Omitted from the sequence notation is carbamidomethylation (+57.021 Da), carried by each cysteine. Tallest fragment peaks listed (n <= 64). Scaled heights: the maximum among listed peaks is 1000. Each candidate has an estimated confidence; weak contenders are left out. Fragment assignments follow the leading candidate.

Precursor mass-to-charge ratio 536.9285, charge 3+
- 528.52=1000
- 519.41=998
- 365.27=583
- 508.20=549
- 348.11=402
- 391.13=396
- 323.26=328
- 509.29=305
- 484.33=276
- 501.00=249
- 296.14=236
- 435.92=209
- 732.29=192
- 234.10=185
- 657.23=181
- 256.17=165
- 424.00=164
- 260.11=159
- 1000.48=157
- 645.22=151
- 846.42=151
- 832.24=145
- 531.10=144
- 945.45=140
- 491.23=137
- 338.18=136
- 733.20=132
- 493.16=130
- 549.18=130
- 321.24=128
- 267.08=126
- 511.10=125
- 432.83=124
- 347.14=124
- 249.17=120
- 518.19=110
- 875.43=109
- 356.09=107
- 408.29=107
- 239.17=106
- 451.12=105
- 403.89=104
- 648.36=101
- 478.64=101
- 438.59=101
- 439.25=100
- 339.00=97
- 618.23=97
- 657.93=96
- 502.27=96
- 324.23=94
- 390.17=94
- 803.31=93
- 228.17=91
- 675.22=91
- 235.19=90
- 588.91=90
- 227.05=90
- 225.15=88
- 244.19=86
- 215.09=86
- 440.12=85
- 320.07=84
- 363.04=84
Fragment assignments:
m/z 338.18: y2
m/z 451.12: y3
m/z 508.20: y4
m/z 645.22: y5
m/z 323.26: y5(2+)
m/z 732.29: y6
m/z 803.31: y7
m/z 588.91: y10(2+)
m/z 296.14: b3
m/z 675.22: b6
m/z 403.89: b7(2+)
m/z 439.25: b8(2+)
m/z 320.07: y2-18
m/z 491.23: y4-17
m/z 657.23: y11(2+) or b6-18
m/z 531.10: prec-18(3+)
Match: GTHHELMASHGLYR
Confidence: very strong
Modified residues: none
Mass error: +0.6 ppm
Share of listed intensity explained: 23%
Backbone bonds with an ion: 9 of 13
Order not shown by the fragments: G1-H3, E5-L6, Y13-R14

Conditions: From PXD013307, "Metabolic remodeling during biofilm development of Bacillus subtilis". Species: Bacillus subtilis subsp. subtilis NCIB 3610 = ATCC 6051 = DSM 10. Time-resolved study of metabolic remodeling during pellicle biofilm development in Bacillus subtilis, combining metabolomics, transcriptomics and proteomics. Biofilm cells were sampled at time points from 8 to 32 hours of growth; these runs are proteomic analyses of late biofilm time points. Conditions of this sample: strain: NCIB 3610; material: pellicle biofilm cells; time: 28 h. Enzyme: trypsin. How were the ions fragmented? By HCD. Fragments were measured at unit resolution, so match them within 0.5 m/z.